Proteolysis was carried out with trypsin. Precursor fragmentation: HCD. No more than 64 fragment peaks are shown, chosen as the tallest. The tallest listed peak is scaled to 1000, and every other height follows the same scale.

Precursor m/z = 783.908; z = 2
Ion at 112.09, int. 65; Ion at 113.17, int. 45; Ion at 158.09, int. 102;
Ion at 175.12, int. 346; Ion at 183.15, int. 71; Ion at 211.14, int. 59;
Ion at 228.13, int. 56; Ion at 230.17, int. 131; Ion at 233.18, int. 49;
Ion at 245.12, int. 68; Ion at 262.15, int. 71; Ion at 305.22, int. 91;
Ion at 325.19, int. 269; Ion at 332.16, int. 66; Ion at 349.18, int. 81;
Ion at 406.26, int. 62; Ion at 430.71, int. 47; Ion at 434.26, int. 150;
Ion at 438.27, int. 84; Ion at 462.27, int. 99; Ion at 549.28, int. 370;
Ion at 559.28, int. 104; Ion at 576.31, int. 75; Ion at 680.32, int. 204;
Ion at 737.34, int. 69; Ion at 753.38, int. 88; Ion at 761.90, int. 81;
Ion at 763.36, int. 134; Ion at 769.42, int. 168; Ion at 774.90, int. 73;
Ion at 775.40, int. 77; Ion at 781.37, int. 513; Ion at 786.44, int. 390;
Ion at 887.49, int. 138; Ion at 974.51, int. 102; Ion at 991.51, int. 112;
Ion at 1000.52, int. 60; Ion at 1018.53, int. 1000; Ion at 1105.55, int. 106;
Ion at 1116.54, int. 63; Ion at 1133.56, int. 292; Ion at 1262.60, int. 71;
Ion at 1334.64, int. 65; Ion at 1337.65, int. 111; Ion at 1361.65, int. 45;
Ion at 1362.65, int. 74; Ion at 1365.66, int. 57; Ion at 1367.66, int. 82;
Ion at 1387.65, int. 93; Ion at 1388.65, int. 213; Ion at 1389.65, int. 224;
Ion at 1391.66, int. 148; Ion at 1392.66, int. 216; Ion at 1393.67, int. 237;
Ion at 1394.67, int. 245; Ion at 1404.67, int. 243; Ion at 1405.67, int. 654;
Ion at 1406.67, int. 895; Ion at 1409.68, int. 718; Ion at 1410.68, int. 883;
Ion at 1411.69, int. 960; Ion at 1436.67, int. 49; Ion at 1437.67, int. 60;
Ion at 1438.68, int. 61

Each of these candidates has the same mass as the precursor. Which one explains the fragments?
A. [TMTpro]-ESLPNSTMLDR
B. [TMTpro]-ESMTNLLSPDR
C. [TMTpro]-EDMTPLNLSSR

The answer is C, [TMTpro]-EDMTPLNLSSR.

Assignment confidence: 99%
Annotation: 1018.53 [y9] | 781.37 [b4] | 786.44 [y7] | 549.28 [b2] | 175.12 [y1] | 1133.56 [y10] | 325.19 [internal PLN] | 680.32 [b3] | 769.42 [y7-NH3] | 434.26 [b1] | 887.49 [y8] | 763.36 [b4-H2O] | 991.51 [b6] | 1105.55 [b7] | 559.28 [y5-NH3] | 158.09 [y1-NH3] | 462.27 [y4] | 305.22 [whole tag] | 753.38 [a4] | 438.27 [internal PLNL] | 349.18 [y3] | 775.40 [prec-NH3 2+] | 576.31 [y5] | 774.90 [prec-H2O 2+] | 262.15 [y2] | 245.12 [y2-NH3] | 332.16 [y3-NH3] | 112.09 [immonium R-NH3] | 1116.54 [y10-NH3] | 406.26 [a1] | 1000.52 [y9-H2O]